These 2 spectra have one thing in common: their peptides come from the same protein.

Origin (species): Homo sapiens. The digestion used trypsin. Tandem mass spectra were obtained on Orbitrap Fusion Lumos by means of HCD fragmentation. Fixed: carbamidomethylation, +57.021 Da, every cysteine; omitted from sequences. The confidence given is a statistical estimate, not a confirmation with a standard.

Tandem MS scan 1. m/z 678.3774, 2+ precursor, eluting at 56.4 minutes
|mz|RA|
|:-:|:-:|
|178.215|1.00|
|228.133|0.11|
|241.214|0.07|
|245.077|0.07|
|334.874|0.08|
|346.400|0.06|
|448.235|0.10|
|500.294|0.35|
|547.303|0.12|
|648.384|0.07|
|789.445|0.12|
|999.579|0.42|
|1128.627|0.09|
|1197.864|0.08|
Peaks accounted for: {"448.235": "y3", "547.303": "y4", "789.445": "y5", "999.579": "y7", "500.294": "y7 2+", "1128.627": "y8", "228.133": "b2"}
Peptide call: LNEPIK(gg)VLCR
Confidence: near certain, 99%

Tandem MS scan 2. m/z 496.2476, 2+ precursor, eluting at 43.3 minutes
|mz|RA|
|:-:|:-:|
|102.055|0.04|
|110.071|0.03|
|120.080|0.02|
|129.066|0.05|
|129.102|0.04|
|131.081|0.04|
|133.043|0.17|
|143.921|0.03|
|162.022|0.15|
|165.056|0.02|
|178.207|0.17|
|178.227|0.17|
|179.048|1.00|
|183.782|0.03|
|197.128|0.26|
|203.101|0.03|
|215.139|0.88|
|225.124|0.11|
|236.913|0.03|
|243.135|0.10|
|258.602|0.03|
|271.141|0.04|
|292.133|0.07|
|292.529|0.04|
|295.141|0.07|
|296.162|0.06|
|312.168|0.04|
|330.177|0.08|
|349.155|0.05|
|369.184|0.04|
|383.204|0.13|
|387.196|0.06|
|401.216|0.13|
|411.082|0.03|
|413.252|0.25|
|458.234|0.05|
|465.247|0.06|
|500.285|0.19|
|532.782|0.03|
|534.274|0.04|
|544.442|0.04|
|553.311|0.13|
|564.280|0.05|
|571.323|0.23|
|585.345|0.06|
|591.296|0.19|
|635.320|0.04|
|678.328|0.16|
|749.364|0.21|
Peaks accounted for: {"179.048": "y1", "292.133": "y2", "349.155": "y3", "591.296": "y4", "678.328": "y5", "749.364": "y6", "243.135": "b2", "225.124": "b2-H2O", "296.162": "b3-H2O", "102.055": "a1", "215.139": "a2", "312.168": "internal SK(gg)-H2O", "330.177": "internal SK(gg)", "383.204": "internal ASK(gg)-H2O", "401.216": "internal ASK(gg)", "413.252": "internal K(gg)GL", "458.234": "internal ASK(gg)G", "500.285": "internal SK(gg)GL", "133.043": "C(cam) immonium"}
Peptide call: EIASK(gg)GLC
Confidence: near certain, 99%

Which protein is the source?
Structural maintenance of chromosomes protein 4 (SMC4, Q9NTJ3).

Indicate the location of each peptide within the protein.
LNEPIKVLCR (263-272), EIASKGLC (1281-1288).

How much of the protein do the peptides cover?
18 of 1288 residues (1%).